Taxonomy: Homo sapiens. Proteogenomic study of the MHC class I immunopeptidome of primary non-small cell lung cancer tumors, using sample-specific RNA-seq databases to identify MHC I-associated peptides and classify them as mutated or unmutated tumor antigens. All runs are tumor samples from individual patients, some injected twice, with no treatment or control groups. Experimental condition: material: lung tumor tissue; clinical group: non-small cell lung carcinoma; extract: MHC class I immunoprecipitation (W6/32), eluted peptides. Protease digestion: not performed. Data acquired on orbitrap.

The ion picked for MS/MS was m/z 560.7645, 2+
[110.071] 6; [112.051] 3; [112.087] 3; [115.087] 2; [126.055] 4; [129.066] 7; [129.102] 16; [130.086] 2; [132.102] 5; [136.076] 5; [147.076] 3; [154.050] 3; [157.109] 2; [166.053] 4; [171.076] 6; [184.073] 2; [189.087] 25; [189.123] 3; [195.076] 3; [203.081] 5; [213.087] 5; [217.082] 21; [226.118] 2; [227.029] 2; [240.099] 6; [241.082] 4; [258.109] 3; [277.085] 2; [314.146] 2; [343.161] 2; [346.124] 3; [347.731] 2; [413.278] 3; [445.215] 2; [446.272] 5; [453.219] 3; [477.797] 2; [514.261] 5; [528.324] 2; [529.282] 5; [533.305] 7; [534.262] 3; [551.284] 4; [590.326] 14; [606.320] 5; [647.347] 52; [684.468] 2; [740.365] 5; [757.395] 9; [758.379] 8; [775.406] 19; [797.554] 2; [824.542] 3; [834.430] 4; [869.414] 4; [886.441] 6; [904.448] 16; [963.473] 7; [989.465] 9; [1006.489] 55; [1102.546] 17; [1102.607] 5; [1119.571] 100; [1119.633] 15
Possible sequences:
1. SEEQGGSSRAL (0.99)
Mods: none
Calculated monoisotopic mass: 1119.5156 Da
Share of listed intensity explained: 34%
Protein match: Polymeric immunoglobulin receptor (PIGR, P01833)
Protein's organism: Homo sapiens
Observed mass: 1119.514 Da
Order not fixed by the main ion series: S1-E2, S8-A10
Marked peaks: immonium R-NH3 112.087, y1 132.102, a2 189.087, b2 217.082, b3 346.124, y4 446.272, y5 533.305, y6 590.326, y7 647.347, y8-H2O 757.395, y8-NH3 758.379, y8 775.406, y9-H2O 886.441, y9 904.448
Likely interfering peptide: REVESRSSGL, 2+, precursor 560.29. Ions: y2 189.123, b4 514.261, y6 606.320, y8 834.430, y9 963.473